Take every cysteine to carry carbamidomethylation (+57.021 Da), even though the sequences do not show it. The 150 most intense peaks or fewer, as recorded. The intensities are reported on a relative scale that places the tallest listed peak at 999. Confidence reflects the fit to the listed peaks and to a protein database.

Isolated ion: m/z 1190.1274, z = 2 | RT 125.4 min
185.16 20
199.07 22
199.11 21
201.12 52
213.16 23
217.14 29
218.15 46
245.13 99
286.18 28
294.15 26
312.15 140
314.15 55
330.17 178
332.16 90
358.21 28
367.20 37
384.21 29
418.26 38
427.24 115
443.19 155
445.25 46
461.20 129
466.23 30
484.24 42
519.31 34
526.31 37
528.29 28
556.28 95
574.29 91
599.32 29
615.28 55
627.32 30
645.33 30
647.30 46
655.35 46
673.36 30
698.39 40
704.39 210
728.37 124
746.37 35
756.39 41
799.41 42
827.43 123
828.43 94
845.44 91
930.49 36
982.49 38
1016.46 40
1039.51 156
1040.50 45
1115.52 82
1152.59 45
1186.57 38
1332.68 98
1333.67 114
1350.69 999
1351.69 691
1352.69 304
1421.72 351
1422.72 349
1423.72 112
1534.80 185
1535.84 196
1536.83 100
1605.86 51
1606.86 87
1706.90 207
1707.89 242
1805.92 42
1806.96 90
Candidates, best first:
- ESLMLVTALAPTIGYDNATTVAK (prob. 0.99)
Molecular formula: C105H175N25O35S
Monoisotopic mass: 2378.2403 Da
Precursor error: -0.0 ppm
Intensity explained: 81%
Source protein: Fumarate hydratase class II (fumC, Q5LS64)
Protein positions: 404-426
Species: Ruegeria pomeroyi
Measured neutral mass: 2378.240 Da
Peak annotations:
ion	m/z
int. LV-CO	185.16
b2-H2O+	199.07
int. PT	199.11
y2-NH3+	201.12
int. LV	213.16
int. LM-CO	217.14
y2+	218.15
int. LM	245.13
int. TAL	286.18
b3-H2O+	312.15
int. SLM-H2O	314.15
b3+	330.17
int. SLM	332.16
y4+	418.26
b4-H2O+	443.19
int. SLML	445.25
b4+	461.20
y5+	519.31
b5-H2O+	556.28
b5+	574.29
y12++	627.32
int. PTIGYD	647.30
b6-H2O+	655.35
b6+	673.36
y7+	704.39
b7-H2O+	756.39
b8-H2O+	827.43
b8-H2O+ M+1	828.43
b8+	845.44
y9+	982.49
y10+	1039.51
y11+	1152.59
y13-H2O+	1332.68
y13-NH3+	1333.67
y13+	1350.69
y13+ M+1	1351.69
y13+ M+2	1352.69
y14+	1421.72
y14+ M+1	1422.72
y14+ M+2	1423.72
y15+	1534.80
y16+	1605.86
y16+ M+1	1606.86
y17+	1706.90
y17+ M+1	1707.89

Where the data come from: The study covers Alteromonas macleodii and Ruegeria pomeroyi DSS-3. Sample details: strain: DSS-3; material: cells; medium: acetate. Enzyme: trypsin. Run on Orbitrap Fusion.